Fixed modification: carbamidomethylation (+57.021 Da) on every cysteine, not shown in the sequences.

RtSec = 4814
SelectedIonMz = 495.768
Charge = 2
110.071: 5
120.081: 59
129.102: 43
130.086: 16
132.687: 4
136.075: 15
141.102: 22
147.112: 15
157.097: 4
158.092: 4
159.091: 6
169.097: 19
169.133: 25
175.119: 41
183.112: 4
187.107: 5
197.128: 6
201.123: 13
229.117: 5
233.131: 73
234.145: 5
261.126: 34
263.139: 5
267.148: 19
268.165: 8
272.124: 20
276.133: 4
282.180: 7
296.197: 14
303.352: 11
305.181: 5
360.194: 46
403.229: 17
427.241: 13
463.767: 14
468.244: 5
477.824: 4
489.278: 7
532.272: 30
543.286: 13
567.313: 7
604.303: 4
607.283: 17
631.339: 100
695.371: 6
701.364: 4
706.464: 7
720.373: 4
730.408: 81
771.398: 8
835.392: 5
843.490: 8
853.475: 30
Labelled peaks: 158.092 y1-NH3, 175.119 y1, 197.128 b2-CH4SO, 201.123 internal VE-CO, 229.117 internal VE, 233.131 a2, 261.126 b2, 296.197 b3-CH4SO, 360.194 b3, 403.229 y3, 463.767 prec-CH4SO++, 532.272 y4, 631.339 y5, 730.408 y6, 843.490 y7
Potential peptides:
* M[Oxidation]LVVELDR (confidence 99%)
Molecular formula: C42H75N11O14S
Theoretical neutral mass: 989.5216 Da
Share of listed intensity explained: 51%
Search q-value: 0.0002
Precursor neutral mass: 989.521 Da
Order not fixed by the main ion series: L6-D7

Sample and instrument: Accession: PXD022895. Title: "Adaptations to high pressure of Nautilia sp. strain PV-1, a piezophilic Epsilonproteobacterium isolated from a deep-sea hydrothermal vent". The biological material was derived from Nautilia sp. PV-1. The peptides result from digestion with trypsin. These spectra were measured on Q Exactive HF.